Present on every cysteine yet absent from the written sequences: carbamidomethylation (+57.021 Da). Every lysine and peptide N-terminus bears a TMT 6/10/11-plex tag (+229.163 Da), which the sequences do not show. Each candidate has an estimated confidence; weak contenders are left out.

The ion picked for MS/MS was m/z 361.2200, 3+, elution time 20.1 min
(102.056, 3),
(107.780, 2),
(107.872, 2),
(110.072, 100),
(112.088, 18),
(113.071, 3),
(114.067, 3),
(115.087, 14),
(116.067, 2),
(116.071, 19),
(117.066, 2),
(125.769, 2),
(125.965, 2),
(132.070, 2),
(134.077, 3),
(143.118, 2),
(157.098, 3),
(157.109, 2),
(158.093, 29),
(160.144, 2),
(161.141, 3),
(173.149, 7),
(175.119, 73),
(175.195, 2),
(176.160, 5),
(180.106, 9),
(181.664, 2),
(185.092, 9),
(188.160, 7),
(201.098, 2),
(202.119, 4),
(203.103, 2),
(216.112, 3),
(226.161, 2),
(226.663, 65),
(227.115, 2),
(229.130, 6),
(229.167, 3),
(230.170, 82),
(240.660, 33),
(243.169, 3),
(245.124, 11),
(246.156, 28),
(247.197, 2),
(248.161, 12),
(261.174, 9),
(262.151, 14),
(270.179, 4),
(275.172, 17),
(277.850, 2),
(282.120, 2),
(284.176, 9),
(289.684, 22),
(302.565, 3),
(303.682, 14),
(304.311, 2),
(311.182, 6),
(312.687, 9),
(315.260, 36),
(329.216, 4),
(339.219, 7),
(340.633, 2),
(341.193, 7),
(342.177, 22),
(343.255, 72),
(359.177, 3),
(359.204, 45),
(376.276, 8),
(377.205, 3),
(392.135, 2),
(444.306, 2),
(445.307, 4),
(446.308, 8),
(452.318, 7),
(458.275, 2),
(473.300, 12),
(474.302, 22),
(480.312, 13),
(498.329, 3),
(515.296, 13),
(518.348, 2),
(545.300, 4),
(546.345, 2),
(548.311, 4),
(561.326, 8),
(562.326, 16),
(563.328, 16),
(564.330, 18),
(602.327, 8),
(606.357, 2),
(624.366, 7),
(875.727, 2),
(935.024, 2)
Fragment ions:
- y(1) +R, 175.119
- y(2) +S, 262.151
- y(3) +P, 359.204
- y(3)²⁺, 180.106
- y(4) +V, 458.275
- y(5) +G, 515.296
- y(6) +S, 602.327
- b(1) +L, 343.255
- b(2) +H, 480.312
- b(2)²⁺, 240.660
- b(3)²⁺ +S, 284.176
- b(4) +G, 624.366
- b(4)²⁺, 312.687
- y(1)-H2O, 157.109
- y(1)-NH3, 158.093
- y(2)-NH3, 245.124
- y(3)-H2O, 341.193
- y(3)-NH3, 342.177
- b(3)-H2O²⁺, 275.172
- b(4)-H2O, 606.357
- b(4)-H2O²⁺, 303.682
- a(1), 315.260
- a(2), 452.318
- internal GV, 157.098
- internal PS, 185.092
- internal HSG, 282.120
- Imm-H, 110.072
- Imm-R-NH3, 112.088
- intact tag, 230.170
Matches:
* LHSGVPSR (prob. 0.90)
Theoretical neutral mass: 1080.6243 Da
Error: +12.8 ppm
Matched intensity: 61%
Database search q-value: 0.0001
Residues the ladder does not order: none

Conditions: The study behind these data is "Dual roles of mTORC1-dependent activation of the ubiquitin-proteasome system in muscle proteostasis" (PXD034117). Source organism: Mus musculus. The protease here was trypsin. The mass spectrometer was Q Exactive HF.